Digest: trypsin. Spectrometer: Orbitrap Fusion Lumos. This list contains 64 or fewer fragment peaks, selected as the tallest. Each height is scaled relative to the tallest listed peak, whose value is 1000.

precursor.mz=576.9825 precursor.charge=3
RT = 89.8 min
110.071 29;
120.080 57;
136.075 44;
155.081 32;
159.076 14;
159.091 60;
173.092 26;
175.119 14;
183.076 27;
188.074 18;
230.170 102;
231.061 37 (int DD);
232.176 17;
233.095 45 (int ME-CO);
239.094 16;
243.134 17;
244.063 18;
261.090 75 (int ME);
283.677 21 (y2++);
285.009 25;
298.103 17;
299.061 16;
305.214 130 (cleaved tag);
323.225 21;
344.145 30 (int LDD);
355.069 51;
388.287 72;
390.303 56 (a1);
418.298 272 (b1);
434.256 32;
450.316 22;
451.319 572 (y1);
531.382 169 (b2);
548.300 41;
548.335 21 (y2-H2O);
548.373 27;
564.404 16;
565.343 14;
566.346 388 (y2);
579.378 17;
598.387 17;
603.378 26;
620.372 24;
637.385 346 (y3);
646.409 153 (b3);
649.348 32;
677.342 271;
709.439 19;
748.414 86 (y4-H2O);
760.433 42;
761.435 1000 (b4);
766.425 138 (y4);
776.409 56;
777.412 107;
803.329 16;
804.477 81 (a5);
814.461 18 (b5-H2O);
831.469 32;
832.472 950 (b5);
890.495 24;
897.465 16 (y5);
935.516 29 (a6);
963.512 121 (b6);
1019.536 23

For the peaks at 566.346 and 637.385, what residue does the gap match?
The two peaks differ by 71.039; this matches alanine (A), residue mass 71.037.

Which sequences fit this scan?
[TMTpro]-LLDDAMEADK[TMTpro] (confident, 99%)

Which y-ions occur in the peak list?
y1, y2, y3, y4 and y5.

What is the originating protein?
Glyoxalase domain-containing protein 4 (Glod4, Q9CPV4), residues 274 to 283.